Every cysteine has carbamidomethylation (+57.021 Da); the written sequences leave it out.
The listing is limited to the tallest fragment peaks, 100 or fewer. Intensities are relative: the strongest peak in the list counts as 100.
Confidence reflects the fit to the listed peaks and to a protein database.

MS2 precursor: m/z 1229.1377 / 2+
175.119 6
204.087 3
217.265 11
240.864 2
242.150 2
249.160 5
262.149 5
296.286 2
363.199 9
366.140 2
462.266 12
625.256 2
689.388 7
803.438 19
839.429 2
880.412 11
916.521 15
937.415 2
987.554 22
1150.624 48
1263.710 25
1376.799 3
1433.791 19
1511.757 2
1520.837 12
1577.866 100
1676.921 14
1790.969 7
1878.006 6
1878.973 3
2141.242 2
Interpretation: YLDSTSNVGSGIIYAINNIVTSR (very high, 99%)
Modified residues: none | Explained intensity: 91% | Bond coverage: 17 of 22 | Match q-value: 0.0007 | Source protein: Collagen alpha-2(VI) chain (col6a2, A0A8M9PVL2) | Location: 980-1002 | Organism: Danio rerio | Precursor neutral mass: 2456.261 Da | Order taken from the database: Y1-T5, N18-I19
Peak identities: 1577.866 y15; 1150.624 y10; 1263.710 y11; 987.554 y9; 1433.791 y13; 803.438 y7; 916.521 y8; 1676.921 y16; 1520.837 y14; 462.266 y4; 880.412 b8; 363.199 y3; 1790.969 y17; 689.388 y6; 1878.006 y18; 175.119 y1; 262.149 y2; 249.160 a2; 1376.799 y12; 937.415 b9

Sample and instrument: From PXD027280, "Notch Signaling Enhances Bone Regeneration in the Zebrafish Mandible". Material from Danio rerio was analysed. The sample: material: regenerating mandible tissue. Proteins were cut into peptides with trypsin. Run on Q Exactive HF. Peaks come from MaxQuant's processed lists, in which most multiply charged fragments are given as 1+.